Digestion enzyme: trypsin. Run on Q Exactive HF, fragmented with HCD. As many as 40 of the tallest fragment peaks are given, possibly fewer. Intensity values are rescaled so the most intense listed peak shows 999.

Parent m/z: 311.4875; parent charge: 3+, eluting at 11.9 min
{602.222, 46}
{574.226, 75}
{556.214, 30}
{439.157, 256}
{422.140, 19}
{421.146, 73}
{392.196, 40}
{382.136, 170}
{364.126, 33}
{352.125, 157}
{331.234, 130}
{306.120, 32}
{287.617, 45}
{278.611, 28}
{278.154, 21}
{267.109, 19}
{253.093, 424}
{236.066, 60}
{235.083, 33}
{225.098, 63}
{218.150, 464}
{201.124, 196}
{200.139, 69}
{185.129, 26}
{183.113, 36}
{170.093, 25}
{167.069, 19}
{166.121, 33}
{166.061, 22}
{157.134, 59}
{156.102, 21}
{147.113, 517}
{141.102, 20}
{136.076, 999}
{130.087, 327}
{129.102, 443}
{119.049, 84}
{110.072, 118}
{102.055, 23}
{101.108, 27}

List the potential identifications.
DHEGYLAK
P(correct): 99%
Runners-up: nothing close

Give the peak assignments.
- 147.113: y1
- 218.150: y2
- 331.234: y3
- 166.121: y3(2+)
- 253.093: b2
- 382.136: b3
- 439.157: b4
- 602.222: b5
- 129.102: y1-18
- 130.087: y1-17
- 200.139: y2-18
- 201.124: y2-17
- 235.083: b2-18
- 364.126: b3-18
- 421.146: b4-18
- 225.098: a2
- 574.226: a5
- 157.134: internal LA-28
- 185.129: internal LA
- 267.109: internal HE
- 101.108: imm K
- 102.055: imm E
- 110.072: imm H
- 136.076: imm Y

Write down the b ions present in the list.
b2, b3, b4 and b5.

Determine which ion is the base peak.
The ion observed at m/z 136.076 is imm Y. It represents the immonium ion of tyrosine.

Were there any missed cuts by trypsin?
No site was missed.

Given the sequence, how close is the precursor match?
Error +0.8 ppm vs. calculated m/z 311.4873.